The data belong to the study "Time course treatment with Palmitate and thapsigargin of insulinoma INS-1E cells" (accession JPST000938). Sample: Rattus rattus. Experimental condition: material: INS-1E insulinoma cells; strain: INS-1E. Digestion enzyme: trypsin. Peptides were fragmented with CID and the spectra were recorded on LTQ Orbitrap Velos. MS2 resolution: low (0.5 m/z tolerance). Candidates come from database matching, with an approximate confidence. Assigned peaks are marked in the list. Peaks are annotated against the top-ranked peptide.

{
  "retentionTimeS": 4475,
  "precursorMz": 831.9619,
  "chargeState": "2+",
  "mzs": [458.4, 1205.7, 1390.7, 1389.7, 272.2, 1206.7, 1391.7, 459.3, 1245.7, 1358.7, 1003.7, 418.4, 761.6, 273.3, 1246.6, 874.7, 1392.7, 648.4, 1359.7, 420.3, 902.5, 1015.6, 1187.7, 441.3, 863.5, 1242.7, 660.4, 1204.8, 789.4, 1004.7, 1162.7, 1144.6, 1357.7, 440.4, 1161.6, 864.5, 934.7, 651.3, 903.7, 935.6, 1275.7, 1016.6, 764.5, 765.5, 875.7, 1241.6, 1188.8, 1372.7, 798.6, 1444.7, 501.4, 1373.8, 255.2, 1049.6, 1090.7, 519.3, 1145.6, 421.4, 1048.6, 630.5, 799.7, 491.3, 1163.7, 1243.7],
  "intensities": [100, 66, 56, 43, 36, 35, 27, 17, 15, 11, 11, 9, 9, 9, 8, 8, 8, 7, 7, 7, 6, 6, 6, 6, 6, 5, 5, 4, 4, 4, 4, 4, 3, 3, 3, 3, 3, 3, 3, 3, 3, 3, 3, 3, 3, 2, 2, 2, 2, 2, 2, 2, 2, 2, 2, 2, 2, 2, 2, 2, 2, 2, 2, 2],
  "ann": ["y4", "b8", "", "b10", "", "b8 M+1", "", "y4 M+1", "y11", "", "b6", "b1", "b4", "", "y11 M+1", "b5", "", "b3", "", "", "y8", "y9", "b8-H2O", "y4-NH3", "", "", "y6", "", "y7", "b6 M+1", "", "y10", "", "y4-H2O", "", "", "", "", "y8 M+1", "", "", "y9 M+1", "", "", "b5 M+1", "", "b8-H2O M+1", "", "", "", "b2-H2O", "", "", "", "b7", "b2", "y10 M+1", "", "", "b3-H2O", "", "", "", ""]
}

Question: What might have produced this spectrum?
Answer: [iTRAQ8plex]-LTELLESDPSVR - 0.99